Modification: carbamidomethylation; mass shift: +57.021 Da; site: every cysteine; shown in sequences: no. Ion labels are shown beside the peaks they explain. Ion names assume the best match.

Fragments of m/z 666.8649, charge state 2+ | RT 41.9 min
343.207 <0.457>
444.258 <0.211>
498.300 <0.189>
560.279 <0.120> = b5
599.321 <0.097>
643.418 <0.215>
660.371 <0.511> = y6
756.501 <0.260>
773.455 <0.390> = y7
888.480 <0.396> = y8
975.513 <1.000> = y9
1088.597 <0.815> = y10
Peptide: MLLSDIGIDLSR - fairly high, 90%
Elemental formula: C57H101N15O19S | Theoretical neutral mass: 1331.7119 Da | Cleavages seen: 5 of 11 | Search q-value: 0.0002 | Neutral mass: 1331.715 Da | Stretches of unproven order: M1-L2, G7-R12

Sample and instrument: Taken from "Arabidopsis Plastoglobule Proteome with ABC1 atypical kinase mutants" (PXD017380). Origin (species): Arabidopsis thaliana. Experimental condition: strain: Col-0; time: 2.5 weeks growth; medium: soil, 16 hour photoperiod. The digest was prepared with trypsin. The mass spectrometer used for acquisition was Q Exactive.